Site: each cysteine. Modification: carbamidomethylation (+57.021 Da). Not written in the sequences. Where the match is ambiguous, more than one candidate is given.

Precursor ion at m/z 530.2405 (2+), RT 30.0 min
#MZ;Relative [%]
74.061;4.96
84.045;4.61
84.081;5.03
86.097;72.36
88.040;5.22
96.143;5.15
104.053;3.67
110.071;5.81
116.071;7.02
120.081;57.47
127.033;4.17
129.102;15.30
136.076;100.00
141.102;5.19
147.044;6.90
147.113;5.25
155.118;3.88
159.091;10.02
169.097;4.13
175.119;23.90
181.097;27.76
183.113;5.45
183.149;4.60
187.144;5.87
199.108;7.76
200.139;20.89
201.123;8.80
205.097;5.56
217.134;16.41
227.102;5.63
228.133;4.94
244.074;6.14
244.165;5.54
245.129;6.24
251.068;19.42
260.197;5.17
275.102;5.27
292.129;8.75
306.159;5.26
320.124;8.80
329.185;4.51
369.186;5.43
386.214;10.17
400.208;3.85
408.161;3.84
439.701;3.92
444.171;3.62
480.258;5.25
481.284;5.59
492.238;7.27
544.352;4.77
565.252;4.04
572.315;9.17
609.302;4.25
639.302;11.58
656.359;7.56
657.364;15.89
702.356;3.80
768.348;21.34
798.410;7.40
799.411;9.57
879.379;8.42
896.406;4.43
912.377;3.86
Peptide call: YQEFWMR
Match confidence: confident
Matched intensity: 39% | Cleavages seen: 6 of 6 | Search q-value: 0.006 | Precursor neutral mass: 1058.466 Da
Fragment annotation: y1 +R at 175.119 | y2 +M at 306.159 | y3 +W at 492.238 | y4 +F at 639.302 | y5 +E at 768.348 | y6 +Q at 896.406 | b2 +YQ at 292.129 | y6-NH3 at 879.379 | y6-H2O++ at 439.701 | b2-NH3 at 275.102 | E-H2O immonium at 84.045 | M immonium at 104.053 | F immonium at 120.081 | Y immonium at 136.076 | W immonium at 159.091

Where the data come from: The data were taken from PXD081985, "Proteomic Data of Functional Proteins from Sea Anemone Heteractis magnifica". Proteolytic enzyme: trypsin. Precursors were fragmented using HCD; instrument: Q Exactive.